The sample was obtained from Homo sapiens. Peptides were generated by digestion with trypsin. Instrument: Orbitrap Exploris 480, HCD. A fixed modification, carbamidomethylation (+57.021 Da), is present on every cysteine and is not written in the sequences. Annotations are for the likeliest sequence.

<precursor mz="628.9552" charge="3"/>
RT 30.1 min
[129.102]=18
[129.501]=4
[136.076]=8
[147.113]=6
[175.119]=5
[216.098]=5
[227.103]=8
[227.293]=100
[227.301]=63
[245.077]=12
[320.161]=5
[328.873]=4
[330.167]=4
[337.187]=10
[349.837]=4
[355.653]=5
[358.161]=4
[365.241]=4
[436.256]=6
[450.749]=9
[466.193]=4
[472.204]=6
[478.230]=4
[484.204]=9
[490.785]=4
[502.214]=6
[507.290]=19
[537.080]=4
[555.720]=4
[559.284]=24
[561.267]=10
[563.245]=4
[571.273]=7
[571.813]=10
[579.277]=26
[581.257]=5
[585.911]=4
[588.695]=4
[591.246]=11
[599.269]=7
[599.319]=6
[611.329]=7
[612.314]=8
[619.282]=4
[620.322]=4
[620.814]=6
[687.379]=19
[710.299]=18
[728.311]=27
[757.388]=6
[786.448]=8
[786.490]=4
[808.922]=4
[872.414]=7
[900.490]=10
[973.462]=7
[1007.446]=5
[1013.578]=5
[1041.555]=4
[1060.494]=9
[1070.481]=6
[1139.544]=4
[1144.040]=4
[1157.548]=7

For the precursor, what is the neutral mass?
The neutral mass is 1883.844 Da, from (m/z − 1.00728) × 3.

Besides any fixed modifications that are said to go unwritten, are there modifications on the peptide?
Yes. To report: oxidation to kynurenine on W15.

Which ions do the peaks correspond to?
147.113  y1
337.187  y2
436.256  y3
599.319  y4
757.388  y6
872.414  y7
973.462  y8
1060.494  y9
1157.548  y10
579.277  y10++
502.214  b4
599.269  b5
728.311  b6
129.102  y1-H2O
320.161  y2-NH3
478.230  y8-H2O++
1139.544  y10-H2O
484.204  b4-H2O
581.257  b5-H2O
710.299  b6-H2O
355.653  b6-H2O++
571.273  a5
136.076  imm. Y

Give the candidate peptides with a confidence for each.
EKEDPEPSTDGTYVW[Trp->Kynurenin]K
Probability: 0.90

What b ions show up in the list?
b4, b5 and b6.

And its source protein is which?
Prenylcysteine oxidase 1 (PCYOX1, Q9UHG3), residues 391 to 406.